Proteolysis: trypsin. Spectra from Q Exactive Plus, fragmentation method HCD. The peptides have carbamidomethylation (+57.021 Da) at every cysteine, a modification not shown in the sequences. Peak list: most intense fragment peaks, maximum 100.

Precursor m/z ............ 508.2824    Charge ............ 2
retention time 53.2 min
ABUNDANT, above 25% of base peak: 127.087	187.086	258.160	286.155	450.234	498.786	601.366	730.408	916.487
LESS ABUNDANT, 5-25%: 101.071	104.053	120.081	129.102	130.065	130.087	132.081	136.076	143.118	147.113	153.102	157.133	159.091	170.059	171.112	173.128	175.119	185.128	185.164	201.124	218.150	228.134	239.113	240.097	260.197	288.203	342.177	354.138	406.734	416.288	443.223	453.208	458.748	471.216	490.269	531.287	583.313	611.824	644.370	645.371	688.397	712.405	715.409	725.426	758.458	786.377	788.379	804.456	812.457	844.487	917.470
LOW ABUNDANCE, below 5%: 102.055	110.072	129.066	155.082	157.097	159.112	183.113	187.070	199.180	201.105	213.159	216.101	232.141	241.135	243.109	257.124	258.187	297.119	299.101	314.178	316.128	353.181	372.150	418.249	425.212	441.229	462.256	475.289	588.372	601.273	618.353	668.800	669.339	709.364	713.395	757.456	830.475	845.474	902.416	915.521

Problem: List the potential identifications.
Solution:
  VWEGQGVIK (confident, 99%)

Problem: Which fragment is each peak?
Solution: Imm-Q = 101.071 | Imm-E = 102.055 | y1-H2O = 129.102 | y1-NH3 = 130.087 | y1 = 147.113 | Imm-W = 159.091 | internal GQG = 243.109 | a2 = 258.160 | y2 = 260.197 | b2 = 286.155 | internal GQGV = 342.177 | internal EGQG = 372.150 | y4 = 416.288 | y8-NH3++ = 450.234 | y8++ = 458.748 | y6 = 601.366 | y7-H2O = 712.405 | y7 = 730.408 | y8 = 916.487

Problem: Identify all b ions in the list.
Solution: b2.